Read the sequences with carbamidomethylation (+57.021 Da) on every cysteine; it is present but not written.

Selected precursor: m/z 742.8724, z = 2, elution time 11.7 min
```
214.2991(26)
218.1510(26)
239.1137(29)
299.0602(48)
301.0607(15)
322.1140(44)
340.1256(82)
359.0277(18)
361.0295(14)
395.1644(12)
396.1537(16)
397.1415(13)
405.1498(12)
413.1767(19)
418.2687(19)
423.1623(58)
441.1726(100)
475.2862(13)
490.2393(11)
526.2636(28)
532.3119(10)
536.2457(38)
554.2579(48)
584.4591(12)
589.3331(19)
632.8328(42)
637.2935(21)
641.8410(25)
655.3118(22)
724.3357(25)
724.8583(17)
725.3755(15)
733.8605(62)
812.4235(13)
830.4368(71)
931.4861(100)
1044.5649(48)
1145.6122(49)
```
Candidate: SDHTLTSPGGGGK(lac)AK
Probability correct: 0.70
Precursor neutral mass: 1483.730 Da
Annotated peaks: b4 at 441.1726, y10 at 931.4861, b3 at 340.1256, y9 at 830.4368, precursor-H2O++ at 733.8605, b4-H2O at 423.1623, y12 at 1145.6122, b5 at 554.2579, y11 at 1044.5649, b3-H2O at 322.1140, y13-H2O++ at 632.8328, b5-H2O at 536.2457, internal HT at 239.1137, a5 at 526.2636, y2 at 218.1510, y13++ at 641.8410, b7-H2O at 724.3357, b6 at 655.3118, b6-H2O at 637.2935, y6 at 589.3331, y3 at 418.2687, a4 at 413.1767, y4 at 475.2862, y9-H2O at 812.4235, y5 at 532.3119

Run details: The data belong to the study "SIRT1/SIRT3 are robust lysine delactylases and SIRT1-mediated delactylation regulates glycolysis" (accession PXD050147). The origin of the sample is Homo sapiens. Experimental condition: strain: HepG2; material: cells; health: hepatoblastoma; genotype: SIRT1 knockout; extract: lysine lactylation peptide enrichment (pan anti-Kla). Enzymatic digestion was performed using trypsin. Instrument used: Q Exactive HF. Fragmentation used: HCD.